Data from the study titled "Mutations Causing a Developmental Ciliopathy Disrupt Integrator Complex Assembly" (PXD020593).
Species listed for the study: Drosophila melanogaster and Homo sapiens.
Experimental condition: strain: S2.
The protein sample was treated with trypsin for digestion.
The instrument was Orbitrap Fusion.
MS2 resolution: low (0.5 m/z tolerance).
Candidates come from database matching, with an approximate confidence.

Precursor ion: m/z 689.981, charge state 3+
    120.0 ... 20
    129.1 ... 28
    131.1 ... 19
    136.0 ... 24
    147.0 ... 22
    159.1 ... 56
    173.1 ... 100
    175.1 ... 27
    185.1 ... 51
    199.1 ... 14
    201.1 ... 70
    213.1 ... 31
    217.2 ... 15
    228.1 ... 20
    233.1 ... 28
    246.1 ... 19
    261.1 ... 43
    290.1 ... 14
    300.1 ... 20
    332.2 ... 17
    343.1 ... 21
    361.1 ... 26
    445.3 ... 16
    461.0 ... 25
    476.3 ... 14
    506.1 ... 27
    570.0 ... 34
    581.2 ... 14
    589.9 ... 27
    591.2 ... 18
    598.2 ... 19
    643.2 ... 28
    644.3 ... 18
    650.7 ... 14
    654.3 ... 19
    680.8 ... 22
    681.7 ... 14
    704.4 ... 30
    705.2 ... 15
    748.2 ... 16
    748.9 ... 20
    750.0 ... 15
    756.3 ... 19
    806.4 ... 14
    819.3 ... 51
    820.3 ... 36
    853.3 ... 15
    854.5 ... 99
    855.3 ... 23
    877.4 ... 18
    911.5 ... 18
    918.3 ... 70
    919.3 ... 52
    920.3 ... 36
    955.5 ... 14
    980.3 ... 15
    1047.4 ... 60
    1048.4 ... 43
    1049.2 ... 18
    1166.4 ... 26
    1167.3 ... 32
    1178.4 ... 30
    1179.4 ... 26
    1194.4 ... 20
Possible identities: {"TGSDPDSTLFQYLHSEDR": 0.99}
Bond coverage: 13 of 17; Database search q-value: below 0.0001; Precursor neutral mass: 2066.921 Da
Explained peaks: 175.1 (y_1) | 290.1 (y_2) | 506.1 (y_4) | 643.2 (y_5) | 756.3 (y_6) | 1047.4 (y_8) | 1194.4 (y_9) | 598.2 (y_9++) | 654.3 (y_10++) | 748.2 (y_12++) | 806.4 (y_13++) | 854.5 (y_14++) | 570.0 (y_14+++) | 955.5 (y_16++) | 159.1 (b_2) | 246.1 (b_3) | 361.1 (b_4) | 228.1 (b_3-H2O) | 343.1 (b_4-H2O) | 704.4 (b_13-H2O++) | 131.1 (a_2) | 120.0 (imm. F) | 136.0 (imm. Y) | 1048.4 (y_8 isotope)